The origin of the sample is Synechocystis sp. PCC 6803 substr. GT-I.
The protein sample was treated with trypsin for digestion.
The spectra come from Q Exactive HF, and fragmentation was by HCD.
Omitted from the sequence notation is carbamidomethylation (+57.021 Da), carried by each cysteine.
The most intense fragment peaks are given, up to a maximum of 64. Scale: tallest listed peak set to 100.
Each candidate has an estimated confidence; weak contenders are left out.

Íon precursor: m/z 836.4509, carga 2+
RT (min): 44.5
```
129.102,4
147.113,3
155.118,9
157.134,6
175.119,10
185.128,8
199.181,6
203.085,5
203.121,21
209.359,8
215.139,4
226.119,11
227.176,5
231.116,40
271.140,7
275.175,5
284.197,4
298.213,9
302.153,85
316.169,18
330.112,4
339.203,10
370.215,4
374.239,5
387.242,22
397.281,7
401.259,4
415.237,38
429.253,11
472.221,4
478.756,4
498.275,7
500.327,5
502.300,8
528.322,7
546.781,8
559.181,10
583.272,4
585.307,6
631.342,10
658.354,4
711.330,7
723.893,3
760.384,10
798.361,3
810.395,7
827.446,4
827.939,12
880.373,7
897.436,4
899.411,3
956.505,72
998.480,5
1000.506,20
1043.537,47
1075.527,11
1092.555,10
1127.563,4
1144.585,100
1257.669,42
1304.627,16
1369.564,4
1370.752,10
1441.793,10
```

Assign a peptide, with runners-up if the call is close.
VMALITSPVEEQQVK
Assignment confidence: 99%
Also possible: none found

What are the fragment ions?
y1-H2O at 129.102, y1 at 147.113, int. AL-CO at 157.134, int. AL at 185.128, int. LI-CO at 199.181, int. MA at 203.085, a2 at 203.121, int. IT at 215.139, int. LI at 227.176, b2 at 231.116, int. ALI at 298.213, b3 at 302.153, int. MAL at 316.169, y3 at 374.239, a4 at 387.242, b4 at 415.237, int. MALI at 429.253, y8++ at 478.756, a5 at 500.327, y4 at 502.300, b5 at 528.322, int. PVEEQ at 583.272, y5 at 631.342, int. PVEEQQ at 711.330, y6 at 760.384, parent-H2O++ at 827.446, parent-NH3++ at 827.939, y8 at 956.505, y9 at 1043.537, y10-NH3 at 1127.563, y10 at 1144.585, y11 at 1257.669, y12 at 1370.752, y13 at 1441.793